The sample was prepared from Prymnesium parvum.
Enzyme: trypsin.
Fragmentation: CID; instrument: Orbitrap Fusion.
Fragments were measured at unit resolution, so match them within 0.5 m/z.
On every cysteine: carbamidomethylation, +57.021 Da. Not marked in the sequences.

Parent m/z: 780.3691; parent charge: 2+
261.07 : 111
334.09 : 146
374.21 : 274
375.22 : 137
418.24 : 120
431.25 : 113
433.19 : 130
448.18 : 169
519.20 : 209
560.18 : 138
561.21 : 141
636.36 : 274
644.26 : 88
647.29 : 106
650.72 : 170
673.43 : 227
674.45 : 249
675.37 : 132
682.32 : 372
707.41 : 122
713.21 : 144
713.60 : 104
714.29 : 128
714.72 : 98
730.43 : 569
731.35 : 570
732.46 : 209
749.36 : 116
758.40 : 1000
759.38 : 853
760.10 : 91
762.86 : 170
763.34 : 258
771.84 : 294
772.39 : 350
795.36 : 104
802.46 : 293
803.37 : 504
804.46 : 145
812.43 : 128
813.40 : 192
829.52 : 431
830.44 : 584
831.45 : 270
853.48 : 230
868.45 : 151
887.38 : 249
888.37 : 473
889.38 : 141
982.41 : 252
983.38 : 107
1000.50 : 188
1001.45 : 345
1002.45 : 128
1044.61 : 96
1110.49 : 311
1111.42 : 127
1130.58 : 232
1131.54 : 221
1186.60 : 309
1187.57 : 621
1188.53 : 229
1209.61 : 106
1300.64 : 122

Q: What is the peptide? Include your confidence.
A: M[+15.9949]LIGELEPNEGEGR
Reliability: 0.99

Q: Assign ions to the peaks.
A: y4 418.24; y7 758.40; y8 887.38; y9 1000.50; y11 1186.60; b2 261.07; b3 374.21; b4 431.25; b5 560.18; b6 673.43; b7 802.46; y6-NH3 644.26; a12 1300.64

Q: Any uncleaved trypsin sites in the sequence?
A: Zero.